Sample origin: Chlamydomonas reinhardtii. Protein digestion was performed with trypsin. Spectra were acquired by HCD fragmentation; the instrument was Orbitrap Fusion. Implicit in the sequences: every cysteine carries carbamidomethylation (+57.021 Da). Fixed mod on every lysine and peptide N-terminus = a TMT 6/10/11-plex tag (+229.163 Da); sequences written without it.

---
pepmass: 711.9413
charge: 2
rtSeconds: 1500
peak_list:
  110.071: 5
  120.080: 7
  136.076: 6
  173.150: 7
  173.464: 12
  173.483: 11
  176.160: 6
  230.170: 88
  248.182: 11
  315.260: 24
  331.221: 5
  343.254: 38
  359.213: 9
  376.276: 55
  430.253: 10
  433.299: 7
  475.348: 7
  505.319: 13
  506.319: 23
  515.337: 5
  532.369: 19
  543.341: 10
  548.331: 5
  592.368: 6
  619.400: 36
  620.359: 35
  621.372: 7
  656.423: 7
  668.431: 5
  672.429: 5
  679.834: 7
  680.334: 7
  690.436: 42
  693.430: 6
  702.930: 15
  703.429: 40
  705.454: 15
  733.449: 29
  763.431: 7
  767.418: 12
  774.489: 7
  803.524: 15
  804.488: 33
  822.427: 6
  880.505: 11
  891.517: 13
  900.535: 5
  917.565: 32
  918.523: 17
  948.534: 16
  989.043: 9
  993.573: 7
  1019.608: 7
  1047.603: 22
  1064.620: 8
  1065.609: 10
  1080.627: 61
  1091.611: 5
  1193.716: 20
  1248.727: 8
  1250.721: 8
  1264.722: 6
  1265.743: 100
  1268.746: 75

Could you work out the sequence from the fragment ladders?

Precursor: m/z 711.9413; charge: 2+; neutral mass: 1421.868 Da.

The y series goes from the C-terminus, and its starting value is water plus a proton (19.018):
y1 376.276: +357.258 = K(+229.16)
y2 475.348: +99.072 = V
y3 532.369: +57.021 = G
y4 619.400: +87.031 = S
y5 690.436: +71.036 = A
y6 803.524: +113.088 = L/I
y7 917.565: +114.041 = N
y8 1080.627: +163.062 = Y
Subtract the last y ion from the whole peptide (MH+): 342.25 = L/I with the terminal +229.16

Start at 1.007 (a proton) and follow the b series from the N-terminus:
b1 343.254: +342.247 = L/I with the terminal +229.16
b2 506.319: +163.065 = Y
b3 620.359: +114.040 = N
b4 733.449: +113.090 = L/I
b5 804.488: +71.039 = A
b6 891.517: +87.029 = S
b7 948.534: +57.017 = G
b8 1047.603: +99.069 = V
Gap from the last b ion to MH+ - H2O: 357.26 = K(+229.16)

It matches IYNLASGVK, which is 1421.865 Da by calculation. The mass differences alone cannot distinguish L from I.

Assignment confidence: confident, 99%
Fragment annotation:
ion	m/z
cleaved tag	230.170
y8	1080.627
y1	376.276
y5	690.436
prec-NH3++	703.429
b1	343.254
y4	619.400
b3	620.359
b5	804.488
y7	917.565
b4	733.449
a1	315.260
b2	506.319
b8	1047.603
y3	532.369
b7	948.534
a4	705.454
y6	803.524
prec-H2O++	702.930
b6	891.517
y2	475.348
a8	1019.608
a3	592.368
imm. Y	136.076
y3-NH3	515.337
y5-H2O	672.429
y7-NH3	900.535